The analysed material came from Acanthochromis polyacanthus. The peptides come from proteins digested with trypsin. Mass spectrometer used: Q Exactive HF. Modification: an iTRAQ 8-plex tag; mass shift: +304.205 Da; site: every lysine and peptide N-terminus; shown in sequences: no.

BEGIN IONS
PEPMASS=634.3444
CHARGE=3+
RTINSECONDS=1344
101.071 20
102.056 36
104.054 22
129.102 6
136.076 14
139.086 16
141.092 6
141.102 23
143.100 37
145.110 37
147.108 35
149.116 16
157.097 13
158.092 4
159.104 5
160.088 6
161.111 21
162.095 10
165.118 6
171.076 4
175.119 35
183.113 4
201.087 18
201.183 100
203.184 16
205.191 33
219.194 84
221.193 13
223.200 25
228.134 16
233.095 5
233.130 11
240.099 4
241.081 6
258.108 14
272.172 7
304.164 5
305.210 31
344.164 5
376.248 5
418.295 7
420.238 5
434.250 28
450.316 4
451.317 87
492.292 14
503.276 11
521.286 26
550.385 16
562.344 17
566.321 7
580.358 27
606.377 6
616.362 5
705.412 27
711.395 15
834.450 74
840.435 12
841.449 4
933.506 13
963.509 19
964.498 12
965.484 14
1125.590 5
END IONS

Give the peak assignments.
451.317: y1 +K, 580.358: y2 +E, 711.395: y3 +M, 840.435: y4 +E, 434.250: b1 +E, 521.286: b2 +S, 705.412: b4 +IA, 834.450: b5 +E, 933.506: b6 +V, 562.344: y2-H2O, 503.276: b2-H2O, 616.362: b3-H2O, 606.377: a3, 101.071: imm Q, 102.056: imm E, 104.054: imm M, 305.210: intact tag

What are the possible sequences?
ESIAEVQEMEK, probability 0.99

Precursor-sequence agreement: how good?
Calculated m/z 634.3430 implies an error of +2.1 ppm.

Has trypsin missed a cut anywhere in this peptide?
No site was missed.

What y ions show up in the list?
y1, y2, y3 and y4.